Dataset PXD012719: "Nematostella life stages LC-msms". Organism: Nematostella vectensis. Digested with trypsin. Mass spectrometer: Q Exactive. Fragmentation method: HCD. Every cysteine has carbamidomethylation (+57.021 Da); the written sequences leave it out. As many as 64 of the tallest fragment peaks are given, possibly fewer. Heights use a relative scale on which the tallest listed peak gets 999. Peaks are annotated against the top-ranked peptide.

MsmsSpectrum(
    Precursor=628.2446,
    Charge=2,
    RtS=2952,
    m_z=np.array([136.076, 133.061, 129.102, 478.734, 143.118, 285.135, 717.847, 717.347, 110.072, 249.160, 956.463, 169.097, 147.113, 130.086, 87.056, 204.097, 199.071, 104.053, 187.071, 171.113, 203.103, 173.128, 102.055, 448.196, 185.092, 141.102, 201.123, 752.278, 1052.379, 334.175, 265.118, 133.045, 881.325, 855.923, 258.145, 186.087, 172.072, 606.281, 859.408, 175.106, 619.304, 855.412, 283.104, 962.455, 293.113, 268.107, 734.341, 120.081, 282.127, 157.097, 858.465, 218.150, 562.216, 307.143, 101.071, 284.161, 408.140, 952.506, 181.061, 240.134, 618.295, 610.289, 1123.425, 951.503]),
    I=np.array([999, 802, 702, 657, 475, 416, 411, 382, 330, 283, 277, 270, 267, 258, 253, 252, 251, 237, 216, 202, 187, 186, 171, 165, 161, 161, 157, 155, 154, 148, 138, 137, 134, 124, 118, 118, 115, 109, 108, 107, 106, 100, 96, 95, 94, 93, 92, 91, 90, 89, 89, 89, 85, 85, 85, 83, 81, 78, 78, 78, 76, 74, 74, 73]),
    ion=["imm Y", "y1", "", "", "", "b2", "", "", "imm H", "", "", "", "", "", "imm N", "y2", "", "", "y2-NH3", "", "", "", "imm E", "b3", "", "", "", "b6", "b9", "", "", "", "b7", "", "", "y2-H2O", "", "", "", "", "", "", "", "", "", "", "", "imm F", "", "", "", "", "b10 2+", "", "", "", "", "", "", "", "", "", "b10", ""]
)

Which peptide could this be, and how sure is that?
{"FHYSGCEGNAN": "very high, 99%"}

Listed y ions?
y1 and y2.

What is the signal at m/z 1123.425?
The annotation at m/z 1123.425 is b10, which stands for the first 10 residues (FHYSGCEGNA), charge 1+.

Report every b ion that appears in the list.
b2, b3, b6, b7, b9 and b10.